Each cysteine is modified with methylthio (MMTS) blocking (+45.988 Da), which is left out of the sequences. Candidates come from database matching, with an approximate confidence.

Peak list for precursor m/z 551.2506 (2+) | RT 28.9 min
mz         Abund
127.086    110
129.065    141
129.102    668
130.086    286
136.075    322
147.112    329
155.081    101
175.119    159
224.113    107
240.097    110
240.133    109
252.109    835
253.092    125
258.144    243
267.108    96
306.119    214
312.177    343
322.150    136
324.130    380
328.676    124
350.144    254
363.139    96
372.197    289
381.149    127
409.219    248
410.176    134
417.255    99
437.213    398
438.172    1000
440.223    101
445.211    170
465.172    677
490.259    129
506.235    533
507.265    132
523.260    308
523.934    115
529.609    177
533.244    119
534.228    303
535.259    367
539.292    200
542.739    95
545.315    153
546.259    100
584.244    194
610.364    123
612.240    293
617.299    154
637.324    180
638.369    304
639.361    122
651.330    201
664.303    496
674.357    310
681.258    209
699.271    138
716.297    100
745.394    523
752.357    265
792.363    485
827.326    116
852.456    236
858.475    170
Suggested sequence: [-17.0265]-QTHDFSQQK (99%)
Elemental formula: C47H68N14O17 | Calculated monoisotopic mass: 1100.4887 Da | Precursor mass error: -1.9 ppm | Share of listed intensity explained: 28% | Precursor neutral mass: 1100.487 Da
Assignments:
* 129.102 = y1-H2O
* 130.086 = y1-NH3
* 147.112 = y1
* 258.144 = y2-NH3
* 322.150 = a3
* 350.144 = b3
* 445.211 = y7^2
* 465.172 = b4
* 490.259 = y4
* 542.739 = p-NH3^2
* 584.244 = a5
* 612.240 = b5
* 637.324 = y5
* 681.258 = b6-H2O
* 699.271 = b6
* 752.357 = y6
* 827.326 = b7

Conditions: Sample: Marchantia polymorpha. Digestion was done with trypsin. Data were collected with HCD fragmentation on Orbitrap Exploris 480.